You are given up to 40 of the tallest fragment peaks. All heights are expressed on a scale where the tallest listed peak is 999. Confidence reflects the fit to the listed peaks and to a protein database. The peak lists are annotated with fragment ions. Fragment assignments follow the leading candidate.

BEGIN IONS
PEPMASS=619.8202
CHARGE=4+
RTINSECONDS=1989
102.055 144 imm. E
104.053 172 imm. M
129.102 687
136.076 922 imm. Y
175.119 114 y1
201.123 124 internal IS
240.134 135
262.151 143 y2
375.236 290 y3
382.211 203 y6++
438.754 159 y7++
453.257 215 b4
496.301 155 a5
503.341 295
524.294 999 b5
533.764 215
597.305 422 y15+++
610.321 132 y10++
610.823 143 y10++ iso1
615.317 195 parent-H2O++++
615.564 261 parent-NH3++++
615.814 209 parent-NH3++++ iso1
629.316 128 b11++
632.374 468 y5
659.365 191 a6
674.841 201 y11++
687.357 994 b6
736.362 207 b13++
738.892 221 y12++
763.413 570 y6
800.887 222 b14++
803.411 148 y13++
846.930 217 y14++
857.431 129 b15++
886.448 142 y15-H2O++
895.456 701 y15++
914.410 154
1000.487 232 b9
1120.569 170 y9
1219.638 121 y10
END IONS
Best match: RPAQAYPSEKEVDEIMEKISR, probability 99%
Modifications: none | Calculated monoisotopic mass: 2475.2428 Da | Precursor mass error: +3.6 ppm | Matched intensity: 87% | Backbone bonds with an ion: 16 of 20 | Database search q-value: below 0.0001 | Protein match: Rhomboid family protein (Amuc_0787, B2UQ86) | Taxon: Akkermansia muciniphila | Residues the ladder does not order: R1-Q4, E17-K18

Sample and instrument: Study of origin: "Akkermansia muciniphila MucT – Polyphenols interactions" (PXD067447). Sample: Akkermansia muciniphila ATCC BAA-835. Conditions of this sample: strain: MucT (ATCC BAA-835); material: cells; medium: basal medium; treatment: vehicle control; time: 21 h. Proteolysis was carried out with trypsin. MS instrument: Orbitrap Exploris 480 | fragmentation: HCD.